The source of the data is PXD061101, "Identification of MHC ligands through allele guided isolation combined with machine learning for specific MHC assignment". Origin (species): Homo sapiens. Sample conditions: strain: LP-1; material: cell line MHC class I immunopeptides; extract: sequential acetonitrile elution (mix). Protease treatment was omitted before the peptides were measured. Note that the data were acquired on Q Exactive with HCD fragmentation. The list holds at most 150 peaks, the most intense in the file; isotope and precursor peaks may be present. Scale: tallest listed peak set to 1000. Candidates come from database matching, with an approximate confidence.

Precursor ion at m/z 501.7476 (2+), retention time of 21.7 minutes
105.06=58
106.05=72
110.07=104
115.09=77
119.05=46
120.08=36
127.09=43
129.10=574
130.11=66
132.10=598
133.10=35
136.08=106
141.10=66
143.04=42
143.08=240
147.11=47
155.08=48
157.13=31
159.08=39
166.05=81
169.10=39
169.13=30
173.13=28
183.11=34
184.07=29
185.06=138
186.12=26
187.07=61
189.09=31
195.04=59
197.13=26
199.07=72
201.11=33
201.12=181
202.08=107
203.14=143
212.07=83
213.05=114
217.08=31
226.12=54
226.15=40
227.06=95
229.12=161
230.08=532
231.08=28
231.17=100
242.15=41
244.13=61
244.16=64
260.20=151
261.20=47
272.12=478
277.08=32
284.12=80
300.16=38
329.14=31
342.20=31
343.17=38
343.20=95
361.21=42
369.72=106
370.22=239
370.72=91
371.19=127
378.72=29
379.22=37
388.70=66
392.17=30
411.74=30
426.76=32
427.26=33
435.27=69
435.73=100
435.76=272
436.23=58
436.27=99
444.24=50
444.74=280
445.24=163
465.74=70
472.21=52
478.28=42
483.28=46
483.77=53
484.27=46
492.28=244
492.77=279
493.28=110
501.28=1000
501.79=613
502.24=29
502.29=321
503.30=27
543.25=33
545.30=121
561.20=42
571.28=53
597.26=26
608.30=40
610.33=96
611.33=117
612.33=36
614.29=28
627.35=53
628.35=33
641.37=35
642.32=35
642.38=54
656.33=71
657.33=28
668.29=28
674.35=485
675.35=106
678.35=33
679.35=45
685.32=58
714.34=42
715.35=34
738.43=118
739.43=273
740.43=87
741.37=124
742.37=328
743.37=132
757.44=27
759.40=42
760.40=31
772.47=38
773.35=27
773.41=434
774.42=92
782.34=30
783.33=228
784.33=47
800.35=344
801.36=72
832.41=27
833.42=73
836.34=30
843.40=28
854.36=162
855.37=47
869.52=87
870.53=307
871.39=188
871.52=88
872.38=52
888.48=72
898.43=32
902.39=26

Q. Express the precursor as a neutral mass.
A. 1001.481 Da, which is the difference m/z − 1.00728 multiplied by 2.

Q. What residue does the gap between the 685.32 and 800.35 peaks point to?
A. Between the peaks lies a gap of 115.03, matching aspartate (D), for which the residue mass is 115.03.

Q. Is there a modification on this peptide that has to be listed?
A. No, there is none to report.

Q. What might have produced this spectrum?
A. DNVERADAL (99%)

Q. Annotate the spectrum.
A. 132.10 [y(1)], 133.10 [y(1) 13C], 202.08 [a(2)], 203.14 [y(2)], 212.07 [b(2)-H2O], 213.05 [b(2)-NH3], 230.08 [b(2)], 231.08 [b(2) 13C], 300.16 [y(3)-H2O], 329.14 [b(3)], 343.17 [internal RAD], 371.19 [y(4)-H2O], 392.17 [b(7)-NH3++], 472.21 [internal ERAD], 545.30 [y(5)], 597.26 [b(5)-NH3], 614.29 [b(5)], 656.33 [y(6)-H2O], 657.33 [a(6)], 668.29 [b(6)-NH3], 674.35 [y(6)], 675.35 [y(6) 13C], 685.32 [b(6)], 773.41 [y(7)], 774.42 [y(7) 13C], 782.34 [b(7)-H2O], 783.33 [b(7)-NH3], 784.33 [b(7)-NH3 13C], 800.35 [b(7)], 801.36 [b(7) 13C], 843.40 [a(8)], 854.36 [b(8)-NH3], 855.37 [b(8)-NH3 13C], 871.39 [b(8)]

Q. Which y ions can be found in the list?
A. y1, y2, y5, y6 and y7.

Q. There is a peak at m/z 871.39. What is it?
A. Ion b(8) is the peak at m/z 871.39: the first 8 residues (DNVERADA), charge 1+.

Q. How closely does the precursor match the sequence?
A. We calculate m/z 501.7462, so the error is +2.8 ppm.

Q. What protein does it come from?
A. Bifunctional arginine demethylase and lysyl-hydroxylase JMJD6 (JMJD6, Q6NYC1), residues 44 to 52.